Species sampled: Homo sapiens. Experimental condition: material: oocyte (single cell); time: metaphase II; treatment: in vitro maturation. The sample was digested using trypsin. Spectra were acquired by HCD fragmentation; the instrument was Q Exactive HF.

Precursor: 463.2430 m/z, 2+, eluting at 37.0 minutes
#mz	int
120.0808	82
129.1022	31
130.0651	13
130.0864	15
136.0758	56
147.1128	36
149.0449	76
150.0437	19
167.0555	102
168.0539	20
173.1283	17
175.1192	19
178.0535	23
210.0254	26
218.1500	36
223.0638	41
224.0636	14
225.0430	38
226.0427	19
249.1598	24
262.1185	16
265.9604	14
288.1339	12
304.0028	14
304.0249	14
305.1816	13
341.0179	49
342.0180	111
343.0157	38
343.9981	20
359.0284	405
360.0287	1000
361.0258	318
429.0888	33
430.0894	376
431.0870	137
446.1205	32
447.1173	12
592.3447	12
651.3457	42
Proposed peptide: EGFNFLAK
Est. probability: 0.90
Modifications: none | Elemental formula: C44H64N10O12 | Monoisotopic mass: 924.4705 Da | Intensity explained: 6% | Precursor neutral mass: 924.471 Da
Fragment matches: {"imm(F)": 120.08, "y2+": 218.15, "y1+": 147.11, "y1-H2O+": 129.10, "y1-NH3+": 130.09, "y5+": 592.34}